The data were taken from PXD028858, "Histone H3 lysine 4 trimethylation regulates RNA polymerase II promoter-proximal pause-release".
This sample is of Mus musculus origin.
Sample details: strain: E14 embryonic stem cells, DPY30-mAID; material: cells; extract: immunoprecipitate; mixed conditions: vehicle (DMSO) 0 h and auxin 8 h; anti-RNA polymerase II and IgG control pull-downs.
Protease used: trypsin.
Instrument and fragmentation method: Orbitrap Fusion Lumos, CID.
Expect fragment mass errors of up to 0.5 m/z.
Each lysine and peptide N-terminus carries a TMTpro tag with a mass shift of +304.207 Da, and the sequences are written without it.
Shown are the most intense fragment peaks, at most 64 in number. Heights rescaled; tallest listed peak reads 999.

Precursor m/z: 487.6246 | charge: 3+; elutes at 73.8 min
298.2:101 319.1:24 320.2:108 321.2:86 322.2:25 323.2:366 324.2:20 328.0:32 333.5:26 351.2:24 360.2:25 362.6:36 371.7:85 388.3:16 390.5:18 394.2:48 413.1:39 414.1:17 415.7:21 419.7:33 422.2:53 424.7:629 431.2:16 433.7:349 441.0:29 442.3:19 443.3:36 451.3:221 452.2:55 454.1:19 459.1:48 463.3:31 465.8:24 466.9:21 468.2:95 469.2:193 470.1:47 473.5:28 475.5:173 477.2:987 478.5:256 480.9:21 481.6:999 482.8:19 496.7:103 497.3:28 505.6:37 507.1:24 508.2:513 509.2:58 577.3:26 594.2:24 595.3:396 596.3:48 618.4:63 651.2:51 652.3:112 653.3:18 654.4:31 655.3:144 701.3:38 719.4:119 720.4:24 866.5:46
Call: AIETFSGK, 99%
Mods: only the fixed ones
Chemical formula: C54[13C]14H111N11[15N]4O19
Intensity explained: 67%
Bonds covered: 5 of 7
From protein: Insulin-like growth factor 2 mRNA-binding protein 1 (Igf2bp1, O88477)
Species: Mus musculus
Neutral mass: 1459.852 Da
Order taken from the database: A1-E3
Fragment ions: 298.2 [y3^2], 360.2 [b4^2], 371.7 [y4^2], 422.2 [y5^2], 424.7 [b5-H2O^2], 433.7 [b5^2], 451.3 [y1], 452.2 [y1 M+1], 468.2 [b6-H2O^2], 477.2 [b6^2], 481.6 [prec-H2O^3], 496.7 [b7-H2O^2], 508.2 [y2], 509.2 [y2 M+1], 577.3 [y3-H2O], 595.3 [y3], 596.3 [y3 M+1], 618.4 [b3], 719.4 [b4], 720.4 [b4 M+1], 866.5 [b5]